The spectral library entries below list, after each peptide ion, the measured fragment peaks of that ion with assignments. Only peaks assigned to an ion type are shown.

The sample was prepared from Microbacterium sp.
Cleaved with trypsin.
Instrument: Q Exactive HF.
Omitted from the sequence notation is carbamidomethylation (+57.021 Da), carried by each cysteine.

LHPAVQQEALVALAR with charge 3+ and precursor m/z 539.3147
112.088 | 6 (imm. R-NH3);
157.134 | 23 (int. AL-CO);
158.093 | 19 (y1-NH3);
169.097 | 24 (int. PA);
171.112 | 6 (int. AV);
173.092 | 6 (int. EA-CO);
175.119 | 73 (y1);
185.129 | 19 (int. AL);
185.165 | 21 (int. LV-CO);
201.086 | 5 (int. EA);
213.161 | 6 (int. LV);
223.156 | 8 (a2);
229.129 | 8 (y2-NH3);
235.120 | 7 (int. HP);
240.098 | 20 (int. QE-H2O);
246.156 | 26 (y2);
251.150 | 85 (b2);
258.109 | 7 (int. QE);
268.165 | 10 (int. PAV);
284.198 | 9 (int. ALV);
359.241 | 25 (y3);
396.223 | 19 (int. PAVQ);
413.251 | 8 (y4-NH3);
419.240 | 19 (b4);
430.278 | 80 (y4);
518.312 | 39 (b5);
529.346 | 100 (y5);
642.435 | 56 (y6);
646.366 | 23 (b6);
713.468 | 50 (y7);
774.422 | 7 (b7);
842.515 | 20 (y8);
903.472 | 10 (b8);
970.574 | 6 (y9);
974.512 | 27 (b9)
ID confidence: 99%